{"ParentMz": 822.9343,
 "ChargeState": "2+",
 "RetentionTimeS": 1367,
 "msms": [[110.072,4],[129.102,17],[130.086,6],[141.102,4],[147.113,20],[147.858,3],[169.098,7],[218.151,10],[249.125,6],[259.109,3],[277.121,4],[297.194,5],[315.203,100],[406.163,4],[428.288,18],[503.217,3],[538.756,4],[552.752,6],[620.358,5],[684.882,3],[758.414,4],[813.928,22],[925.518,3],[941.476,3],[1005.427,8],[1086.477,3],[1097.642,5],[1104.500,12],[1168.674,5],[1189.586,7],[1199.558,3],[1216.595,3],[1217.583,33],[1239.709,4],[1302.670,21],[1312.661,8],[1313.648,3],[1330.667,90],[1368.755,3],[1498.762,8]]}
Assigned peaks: 147.113: y1+ +K | 218.151: y2+ +A | 315.203: y3+ +P | 428.288: y4+ +L | 1097.642: y10+ | 1168.674: y11+ +A | 1239.709: y12+ +A | 620.358: y12++ | 1368.755: y13+ +E | 684.882: y13++ | 758.414: y14++ +F | 277.121: b2+ +EF | 406.163: b3+ +E | 1005.427: b9+ | 503.217: b9++ | 1104.500: b10+ +V | 552.752: b10++ | 1217.583: b11+ +I | 1330.667: b12+ +L | 1498.762: b14+ +PA | 129.102: y1-H2O+ | 130.086: y1-NH3+ | 297.194: y3-H2O+ | 259.109: b2-H2O+ | 1312.661: b12-H2O+ | 1313.648: b12-NH3+ | 249.125: a2+ | 1189.586: a11+ | 1302.670: a12+ | 813.928: precursor-H2O++ | 141.102: int. PA-CO | 169.098: int. PA
Proposed peptide: EFEAAGERDVILPAK
Confidence: almost certain, 99%
Mods: none; Error: +1.3 ppm; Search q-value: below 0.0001; Protein: Methyl-coenzyme M reductase subunit alpha (mcrA, Q6LWZ5); Position in protein: 539-553; Taxon: Methanococcus maripaludis

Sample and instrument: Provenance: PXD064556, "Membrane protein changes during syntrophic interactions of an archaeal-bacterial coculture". Organisms in this study: Nitratidesulfovibrio vulgaris str. Hildenborough and Methanococcus maripaludis S2. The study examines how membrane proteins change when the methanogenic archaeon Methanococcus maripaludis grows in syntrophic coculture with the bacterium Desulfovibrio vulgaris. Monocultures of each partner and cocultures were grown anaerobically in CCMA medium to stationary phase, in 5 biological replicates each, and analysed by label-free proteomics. Recorded for this sample: treatment: monoculture; material: whole cells; medium: CCMA medium, anaerobic, 37 °C; time: stationary phase. Protease used: trypsin. Fragmentation by HCD; spectra measured on Orbitrap Exploris 480.